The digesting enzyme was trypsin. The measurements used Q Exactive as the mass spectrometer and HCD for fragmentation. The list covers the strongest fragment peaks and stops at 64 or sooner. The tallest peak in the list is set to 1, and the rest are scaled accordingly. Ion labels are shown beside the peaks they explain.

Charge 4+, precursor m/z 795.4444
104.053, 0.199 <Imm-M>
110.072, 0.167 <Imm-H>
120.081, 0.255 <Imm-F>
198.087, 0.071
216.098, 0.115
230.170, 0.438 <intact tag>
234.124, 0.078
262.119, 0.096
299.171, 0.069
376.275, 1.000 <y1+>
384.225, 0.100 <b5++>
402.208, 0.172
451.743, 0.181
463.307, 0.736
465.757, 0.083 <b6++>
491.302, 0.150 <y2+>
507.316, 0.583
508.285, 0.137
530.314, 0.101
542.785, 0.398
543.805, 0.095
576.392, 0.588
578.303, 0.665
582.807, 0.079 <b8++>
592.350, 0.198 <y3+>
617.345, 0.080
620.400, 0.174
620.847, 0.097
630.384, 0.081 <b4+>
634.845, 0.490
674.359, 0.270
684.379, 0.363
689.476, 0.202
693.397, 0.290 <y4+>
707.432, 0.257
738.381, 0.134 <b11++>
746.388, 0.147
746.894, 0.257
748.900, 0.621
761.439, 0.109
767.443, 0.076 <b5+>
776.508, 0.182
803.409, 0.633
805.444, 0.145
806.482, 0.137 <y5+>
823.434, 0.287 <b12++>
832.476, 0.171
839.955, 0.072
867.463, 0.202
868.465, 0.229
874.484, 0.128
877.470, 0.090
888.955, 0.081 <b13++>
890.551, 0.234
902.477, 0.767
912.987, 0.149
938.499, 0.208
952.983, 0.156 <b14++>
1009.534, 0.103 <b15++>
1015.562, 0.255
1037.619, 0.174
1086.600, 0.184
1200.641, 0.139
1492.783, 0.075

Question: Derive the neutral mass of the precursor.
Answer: Evaluating 4 × (m/z − 1.00728) gives 3177.748 Da.

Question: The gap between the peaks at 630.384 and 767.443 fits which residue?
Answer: The two peaks differ by 137.059; this matches histidine (H), residue mass 137.059.

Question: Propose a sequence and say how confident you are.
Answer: [TMT6plex]-VIGMHYFSPVDK[Acetyl]MQLLEIITTDK[TMT6plex] [90%]

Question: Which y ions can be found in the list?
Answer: y1, y2, y3, y4 and y5.

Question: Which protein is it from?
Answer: Trifunctional enzyme subunit alpha, mitochondrial (Hadha, Q8BMS1), residues 494 to 516.

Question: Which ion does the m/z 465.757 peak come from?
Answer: Ion: b6++. m/z: 465.757. Corresponds to the first 6 residues (VIGMHY), charge 2+.

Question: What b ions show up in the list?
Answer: b4, b5, b6, b8, b11, b12, b13, b14 and b15.